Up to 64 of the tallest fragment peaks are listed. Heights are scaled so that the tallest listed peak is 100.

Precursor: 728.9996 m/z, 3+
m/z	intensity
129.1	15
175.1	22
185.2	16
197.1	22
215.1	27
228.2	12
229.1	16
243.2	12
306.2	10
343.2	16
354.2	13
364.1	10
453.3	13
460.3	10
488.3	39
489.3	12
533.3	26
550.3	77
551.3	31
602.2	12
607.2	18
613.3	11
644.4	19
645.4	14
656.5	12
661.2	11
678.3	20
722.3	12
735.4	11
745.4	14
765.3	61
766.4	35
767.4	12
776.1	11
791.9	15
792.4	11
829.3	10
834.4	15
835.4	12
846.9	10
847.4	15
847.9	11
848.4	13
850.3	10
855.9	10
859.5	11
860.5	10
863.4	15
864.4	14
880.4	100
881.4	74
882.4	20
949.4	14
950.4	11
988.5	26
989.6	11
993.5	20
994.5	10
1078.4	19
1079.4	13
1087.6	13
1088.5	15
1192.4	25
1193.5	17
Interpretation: GGLDFTKDDENIN(+0.98)SQPFMR
Confidence: 0.90
Molecular formula: C93H141N25O34S
Monoisotopic mass: 2183.9793 Da
Precursor mass error: -1.1 ppm
Cleavages seen: 13 of 18
What each peak is: 175.1 y(1); 306.2 y(2); 453.3 y(3); 550.3 y(4); 678.3 y(5); 765.3 y(6); 880.4 y(7); 993.5 y(8); 228.2 b(3); 343.2 b(4); 834.4 b(8); 949.4 b(9); 1078.4 b(10); 1192.4 b(11); 533.3 y(4)-NH3; 863.4 y(7)-NH3; 644.4 b(12)-H2O²⁺; 745.4 b(14)-H2O²⁺; 551.3 y(4) M+1; 766.4 y(6) M+1; 994.5 y(8) M+1; 1079.4 b(10) M+1; 1193.5 b(11) M+1

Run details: The sample was sourced from Trichodesmium erythraeum IMS101. Experimental condition: strain: IMS101. The protein sample was treated with trypsin for digestion. The instrument in this experiment was Orbitrap Fusion. Fragment tolerance: 0.5 m/z.